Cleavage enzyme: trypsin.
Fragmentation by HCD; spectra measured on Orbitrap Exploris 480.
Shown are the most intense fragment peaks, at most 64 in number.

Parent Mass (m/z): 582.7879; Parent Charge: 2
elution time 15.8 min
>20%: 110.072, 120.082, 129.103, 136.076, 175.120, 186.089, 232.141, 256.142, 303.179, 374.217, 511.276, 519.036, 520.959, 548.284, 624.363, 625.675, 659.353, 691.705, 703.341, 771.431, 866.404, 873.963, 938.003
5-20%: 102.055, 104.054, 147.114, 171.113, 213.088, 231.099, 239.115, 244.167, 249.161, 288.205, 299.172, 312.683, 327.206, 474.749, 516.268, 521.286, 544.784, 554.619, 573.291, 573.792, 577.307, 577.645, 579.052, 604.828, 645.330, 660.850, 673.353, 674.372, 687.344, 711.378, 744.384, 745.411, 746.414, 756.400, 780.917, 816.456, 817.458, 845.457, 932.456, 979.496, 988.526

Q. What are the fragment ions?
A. y_1 175.120, y_2 288.205, y_6 703.341, y_7 866.404, y_8 979.496, b_2 186.089, b_3 299.172, imm E 102.055, imm Y 136.076

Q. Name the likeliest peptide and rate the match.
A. ANLYGENDIR
Reliability: very strong, 99%

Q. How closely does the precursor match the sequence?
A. The theoretical value, m/z 582.7858, yields a relative error of +3.6 ppm.

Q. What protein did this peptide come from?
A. Methyltransferase domain protein (DEACI_1612, A0A8S0W7N2), residues 168 to 177.

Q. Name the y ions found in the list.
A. y1, y2, y6, y7 and y8.